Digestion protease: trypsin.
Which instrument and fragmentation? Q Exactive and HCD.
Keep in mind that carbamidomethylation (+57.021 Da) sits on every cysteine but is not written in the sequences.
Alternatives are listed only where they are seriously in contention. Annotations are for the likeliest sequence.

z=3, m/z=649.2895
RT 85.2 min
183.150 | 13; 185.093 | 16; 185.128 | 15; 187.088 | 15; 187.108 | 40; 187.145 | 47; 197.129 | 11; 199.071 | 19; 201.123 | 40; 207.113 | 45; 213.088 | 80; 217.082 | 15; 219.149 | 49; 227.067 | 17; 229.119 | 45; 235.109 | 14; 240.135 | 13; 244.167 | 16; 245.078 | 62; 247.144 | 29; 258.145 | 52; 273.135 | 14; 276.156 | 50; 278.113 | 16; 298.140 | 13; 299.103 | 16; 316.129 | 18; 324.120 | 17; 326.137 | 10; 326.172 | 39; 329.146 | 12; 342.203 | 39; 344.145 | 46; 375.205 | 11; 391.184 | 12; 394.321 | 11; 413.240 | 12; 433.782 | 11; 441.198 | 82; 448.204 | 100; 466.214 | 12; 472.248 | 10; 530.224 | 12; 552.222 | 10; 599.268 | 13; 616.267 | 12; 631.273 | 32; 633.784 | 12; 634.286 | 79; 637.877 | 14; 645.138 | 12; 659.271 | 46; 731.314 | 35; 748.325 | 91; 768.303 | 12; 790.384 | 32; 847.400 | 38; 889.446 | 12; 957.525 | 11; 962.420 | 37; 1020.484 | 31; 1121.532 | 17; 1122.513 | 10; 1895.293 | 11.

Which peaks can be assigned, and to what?
276.16 [y2 +EK], 391.18 [y3 +D], 448.20 [y4 +G], 634.29 [y5 +W], 748.33 [y6 +N], 847.40 [y7 +V], 962.42 [y8 +D], 245.08 [b2 +ED], 344.15 [b3 +V], 530.22 [b4 +W], 659.27 [b5 +E], 258.15 [y2-H2O], 187.09 [y3-H2O²⁺], 616.27 [y5-H2O], 227.07 [b2-H2O], 326.14 [b3-H2O], 217.08 [a2], 631.27 [a5], 185.09 [internal PD-CO], 201.12 [internal DL-CO], 213.09 [internal PD], 229.12 [internal DL], 316.13 [internal WE], 326.17 [internal PDL], 329.15 [internal DVN], 441.20 [internal PDLD]

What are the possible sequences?
EDVWEPDLDVNWGDEK
How sure: high